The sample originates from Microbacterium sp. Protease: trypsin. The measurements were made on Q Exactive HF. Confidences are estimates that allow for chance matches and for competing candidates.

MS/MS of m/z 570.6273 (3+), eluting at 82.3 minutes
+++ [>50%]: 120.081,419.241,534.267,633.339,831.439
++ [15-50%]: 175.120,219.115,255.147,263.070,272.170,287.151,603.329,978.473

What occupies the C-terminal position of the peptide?
Residue: arginine (R).

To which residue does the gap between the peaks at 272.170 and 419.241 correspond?
That is a gap of 147.071, so it matches phenylalanine (F) (residue mass 147.068).

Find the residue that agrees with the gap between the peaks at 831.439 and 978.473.
The observed gap, 147.034, agrees with the residue mass of methionine (M) with oxidation, 147.035.

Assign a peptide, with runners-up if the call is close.
1) FRIGELDM(+15.99)VVDFPR | very strong

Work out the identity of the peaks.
{"419.241": "y(3)", "633.339": "y(5)", "831.439": "b(7)", "534.267": "y(4)", "120.081": "imm F", "175.120": "y(1)", "978.473": "b(8)", "263.070": "int DM(+15.99)", "287.151": "b(2)-NH3", "603.329": "b(5)", "272.170": "y(2)", "255.147": "y(2)-NH3"}

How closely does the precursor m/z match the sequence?
Error -0.4 ppm vs. calculated m/z 570.6275.